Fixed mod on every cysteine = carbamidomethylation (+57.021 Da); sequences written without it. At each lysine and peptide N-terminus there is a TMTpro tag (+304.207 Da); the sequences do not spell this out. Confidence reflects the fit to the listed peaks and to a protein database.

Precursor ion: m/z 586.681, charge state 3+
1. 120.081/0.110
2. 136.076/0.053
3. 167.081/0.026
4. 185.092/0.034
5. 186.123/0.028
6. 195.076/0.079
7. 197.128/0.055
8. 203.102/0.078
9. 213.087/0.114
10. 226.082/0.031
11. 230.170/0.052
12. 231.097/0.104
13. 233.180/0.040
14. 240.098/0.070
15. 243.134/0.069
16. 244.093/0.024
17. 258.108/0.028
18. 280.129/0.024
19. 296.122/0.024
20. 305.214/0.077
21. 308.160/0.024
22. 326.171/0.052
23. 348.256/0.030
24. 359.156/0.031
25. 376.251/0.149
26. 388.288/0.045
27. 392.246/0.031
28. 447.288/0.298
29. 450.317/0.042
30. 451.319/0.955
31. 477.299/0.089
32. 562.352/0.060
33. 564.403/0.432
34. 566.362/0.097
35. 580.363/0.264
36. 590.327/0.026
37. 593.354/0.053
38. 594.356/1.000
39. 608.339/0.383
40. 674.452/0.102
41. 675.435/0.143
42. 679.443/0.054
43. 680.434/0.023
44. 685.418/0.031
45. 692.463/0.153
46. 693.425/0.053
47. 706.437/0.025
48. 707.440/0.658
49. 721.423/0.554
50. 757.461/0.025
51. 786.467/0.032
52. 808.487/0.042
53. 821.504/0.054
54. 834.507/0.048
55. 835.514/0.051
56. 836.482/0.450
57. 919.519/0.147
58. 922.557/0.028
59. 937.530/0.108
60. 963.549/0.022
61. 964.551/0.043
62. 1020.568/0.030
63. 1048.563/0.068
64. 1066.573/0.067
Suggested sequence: AAFLETEQLK
Chance of being right: 99%
Also possible: none
Intensity explained: 70%
Source protein: CD166 antigen (Alcam, O35112)
Location: 143-152
Observed mass: 1757.021 Da
What each peak is: [(120.081, "immonium F"), (203.102, "ET-CO internal"), (213.087, "ET-H2O internal"), (231.097, "ET internal"), (240.098, "EQ-H2O internal"), (243.134, "LE internal"), (258.108, "EQ internal"), (305.214, "whole tag"), (348.256, "a1"), (359.156, "TEQ internal"), (376.251, "b1"), (447.288, "b2"), (451.319, "y1"), (564.403, "y2"), (566.362, "a3"), (594.356, "b3"), (674.452, "y3-H2O"), (675.435, "y3-NH3"), (679.443, "a4"), (692.463, "y3"), (707.440, "b4"), (808.487, "a5"), (821.504, "y4"), (836.482, "b5"), (919.519, "b6-H2O"), (922.557, "y5"), (937.530, "b6"), (1048.563, "b7-H2O"), (1066.573, "b7")]

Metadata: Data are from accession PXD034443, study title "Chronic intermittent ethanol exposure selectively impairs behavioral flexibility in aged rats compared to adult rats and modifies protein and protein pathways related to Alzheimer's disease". Sample origin: Rattus norvegicus. Proteins were cut into peptides with trypsin. Tandem mass spectra were obtained on Q Exactive HF.